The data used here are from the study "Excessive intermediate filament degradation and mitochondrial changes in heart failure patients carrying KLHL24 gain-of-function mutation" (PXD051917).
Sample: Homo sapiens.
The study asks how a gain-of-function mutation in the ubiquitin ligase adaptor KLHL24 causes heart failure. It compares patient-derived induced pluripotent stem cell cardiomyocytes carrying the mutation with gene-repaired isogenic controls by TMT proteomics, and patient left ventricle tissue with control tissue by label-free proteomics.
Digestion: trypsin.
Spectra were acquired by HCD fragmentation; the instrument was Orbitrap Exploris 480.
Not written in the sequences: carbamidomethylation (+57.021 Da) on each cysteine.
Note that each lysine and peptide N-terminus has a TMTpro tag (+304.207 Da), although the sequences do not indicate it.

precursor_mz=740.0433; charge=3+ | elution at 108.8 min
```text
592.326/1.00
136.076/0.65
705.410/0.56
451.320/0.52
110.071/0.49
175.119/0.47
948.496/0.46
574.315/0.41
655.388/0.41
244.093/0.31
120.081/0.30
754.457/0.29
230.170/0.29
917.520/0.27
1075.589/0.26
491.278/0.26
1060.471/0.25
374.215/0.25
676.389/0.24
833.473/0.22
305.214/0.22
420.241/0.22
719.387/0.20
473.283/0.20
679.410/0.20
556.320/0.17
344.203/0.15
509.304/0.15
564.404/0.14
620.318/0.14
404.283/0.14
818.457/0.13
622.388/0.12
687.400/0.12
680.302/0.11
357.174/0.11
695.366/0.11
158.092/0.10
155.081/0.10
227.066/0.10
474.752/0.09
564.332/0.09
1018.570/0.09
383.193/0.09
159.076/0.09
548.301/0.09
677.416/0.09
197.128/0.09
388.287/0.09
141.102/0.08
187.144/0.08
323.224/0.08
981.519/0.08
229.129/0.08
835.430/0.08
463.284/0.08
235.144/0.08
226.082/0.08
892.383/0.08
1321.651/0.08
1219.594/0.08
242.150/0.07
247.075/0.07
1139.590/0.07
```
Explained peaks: 592.326 b_3; 136.076 imm(Y); 705.410 b_4; 175.119 y_1; 948.496 b_6; 574.315 b_3-18; 655.388 y_7-64; 244.093 int QD; 754.457 y_8-64; 917.520 y_9-64; 1075.589 y_11-64; 491.278 b_2; 374.215 y_4; 833.473 b_5; 305.214 cleaved tag; 420.241 b_1; 719.387 y_7; 473.283 y_5; 556.320 y_6-64; 620.318 y_6; 818.457 y_8; 687.400 b_4-18; 357.174 int LQD; 158.092 y_1-17; 564.332 a_3; 1018.570 y_10-64; 159.076 int GT; 677.416 a_4; 981.519 y_9; 229.129 y_2-17; 463.284 a_2; 1321.651 y_13-64; 1219.594 b_9-18; 242.150 int LQ; 247.075 int DM; 1139.590 y_11
What it could be:
- DATLQDMGTYVVM[Oxidation]VGAAR: very high
Mods: oxidation on M13
Elemental formula: C88[13C]7H157N23[15N]2O31S2
Bond coverage: 14 of 17
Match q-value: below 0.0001
From protein: Titin (TTN, Q8WZ42)
Species: Homo sapiens
Order taken from the database: G8-T9, G15-A17